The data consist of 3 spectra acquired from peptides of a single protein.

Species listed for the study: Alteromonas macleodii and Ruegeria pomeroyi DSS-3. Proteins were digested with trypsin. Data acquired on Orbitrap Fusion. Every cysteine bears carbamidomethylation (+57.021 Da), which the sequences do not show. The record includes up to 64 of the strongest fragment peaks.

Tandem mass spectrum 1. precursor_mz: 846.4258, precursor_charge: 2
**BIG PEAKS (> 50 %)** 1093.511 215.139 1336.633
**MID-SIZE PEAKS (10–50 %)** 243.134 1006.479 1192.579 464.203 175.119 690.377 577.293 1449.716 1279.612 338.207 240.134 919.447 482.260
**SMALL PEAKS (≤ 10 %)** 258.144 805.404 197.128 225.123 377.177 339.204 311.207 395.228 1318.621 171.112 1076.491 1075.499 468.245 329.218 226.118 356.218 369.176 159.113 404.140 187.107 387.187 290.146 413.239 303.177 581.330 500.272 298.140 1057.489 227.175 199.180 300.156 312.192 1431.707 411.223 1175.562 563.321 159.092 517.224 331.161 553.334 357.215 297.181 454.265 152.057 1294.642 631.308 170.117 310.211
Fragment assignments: y1+ (175.119); y2+ (290.146); y3+ (377.177); y5+ (577.293); y6+ (690.377); y7+ (805.404); y8+ (919.447); y9+ (1006.479); y10+ (1093.511); y11+ (1192.579); y12+ (1279.612); y13+ (1336.633); y14+ (1449.716); b2+ (243.134); b3+ (356.218); b4+ (413.239); b5+ (500.272); y10-H2O+ (1075.499); y10-NH3+ (1076.491); y11-NH3+ (1175.562); y12-H2O++ (631.308); y13-H2O+ (1318.621); y14-H2O+ (1431.707); b2-H2O+ (225.123); b3-H2O+ (338.207); b4-H2O+ (395.228); b5-H2O+ (482.260); b6-H2O+ (581.330); a2+ (215.139); int(SV-CO) (159.113); int(LG) (171.112); int(SV) (187.107); int(IL-CO) (199.180); int(IL) (227.175); int(LGS-H2O) (240.134); int(LGS) (258.144); int(GSVS) (331.161); int(LGSV) (357.215); int(SSND) (404.140)
Call: EILGSVSSNDILSSDR
Est. probability: 0.99
Runners-up: nothing close

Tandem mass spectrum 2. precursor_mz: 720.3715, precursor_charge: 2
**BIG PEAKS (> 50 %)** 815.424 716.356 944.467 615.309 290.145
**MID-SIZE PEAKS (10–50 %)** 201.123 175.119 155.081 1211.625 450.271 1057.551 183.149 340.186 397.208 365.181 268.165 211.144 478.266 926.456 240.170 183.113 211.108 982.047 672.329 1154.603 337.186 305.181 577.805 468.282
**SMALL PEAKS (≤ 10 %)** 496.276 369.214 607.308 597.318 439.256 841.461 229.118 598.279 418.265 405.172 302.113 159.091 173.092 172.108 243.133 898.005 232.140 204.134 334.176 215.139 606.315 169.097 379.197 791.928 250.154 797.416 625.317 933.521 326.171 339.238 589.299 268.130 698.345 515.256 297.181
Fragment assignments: y1+ (175.119); y2+ (290.145); y3+ (405.172); y5+ (615.309); y6+ (716.356); y7+ (815.424); y8+ (944.467); y9+ (1057.551); y10+ (1154.603); y10++ (577.805); y11+ (1211.625); y11++ (606.315); b2+ (229.118); b5+ (496.276); b6+ (625.317); y5-NH3+ (598.279); y6-H2O+ (698.345); y7-H2O+ (797.416); y8-H2O+ (926.456); b2-H2O+ (211.108); b3-H2O+ (268.130); b4-H2O+ (365.181); b5-H2O+ (478.266); b6-H2O+ (607.308); a2+ (201.123); a5+ (468.282); int(GP) (155.081); int(PL-CO) (183.149); int(PL) (211.144); int(LE-CO) (215.139); int(LE) (243.133); int(GPL) (268.165); int(PLD) (326.171); int(PLE) (340.186); int(GPLE) (397.208); int(PLEV) (439.256)
Call: EVGPLEVTPLDDR
Est. probability: 0.99
Runners-up: nothing close

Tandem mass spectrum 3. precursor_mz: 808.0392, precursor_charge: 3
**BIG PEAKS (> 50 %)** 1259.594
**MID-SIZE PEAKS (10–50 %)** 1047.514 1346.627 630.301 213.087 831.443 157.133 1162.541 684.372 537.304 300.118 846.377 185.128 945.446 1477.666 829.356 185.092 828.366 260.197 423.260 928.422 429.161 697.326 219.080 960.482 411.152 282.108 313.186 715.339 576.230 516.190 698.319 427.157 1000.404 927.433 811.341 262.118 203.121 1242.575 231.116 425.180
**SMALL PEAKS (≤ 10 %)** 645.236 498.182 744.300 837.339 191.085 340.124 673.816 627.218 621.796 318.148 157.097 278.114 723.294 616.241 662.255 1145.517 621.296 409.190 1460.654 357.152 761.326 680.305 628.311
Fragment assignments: y2+ (260.197); y3+ (423.260); y4+ (537.304); y5+ (684.372); y6+ (831.443); y7+ (960.482); y8+ (1047.514); y9+ (1162.541); y10+ (1259.594); y10++ (630.301); y11+ (1346.627); y11++ (673.816); y12+ (1477.666); b2+ (185.128); b3+ (313.186); b7+ (628.311); b8+ (715.339); b9+ (846.377); b10+ (945.446); y10-H2O++ (621.296); b8-H2O+ (697.326); b9-H2O+ (828.366); b9-NH3+ (829.356); b10-H2O+ (927.433); b10-NH3+ (928.422); b12-H2O+ (1145.517); a2+ (157.133); int(SP-CO) (157.097); int(SP) (185.092); int(SM-CO) (191.085); int(MV-CO) (203.121); int(PD) (213.087); int(SM) (219.080); int(MV) (231.116); int(FN) (262.118); int(NY) (278.114); int(SPD-H2O) (282.108); int(SPD) (300.118); int(SMV) (318.148); int(QGGN) (357.152); int(FFN) (409.190); int(FNY) (425.180); int(PDSE) (429.161); int(PDSEF) (576.230); int(PDSEFF) (723.294); y10-H2O++ 13C (621.796)
Call: ALQGGNSSMVMSPDSEFFNYLK
Est. probability: 0.99
Runners-up: nothing close

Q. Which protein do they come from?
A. Protein HflC (hflC, Q5LTT2, Ruegeria pomeroyi).

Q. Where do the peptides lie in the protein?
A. EVGPLEVTPLDDR (69-81), EILGSVSSNDILSSDR (125-140), ALQGGNSSMVMSPDSEFFNYLK (263-284).

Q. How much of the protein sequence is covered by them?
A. Sequence coverage: 51/291 residues, 18%.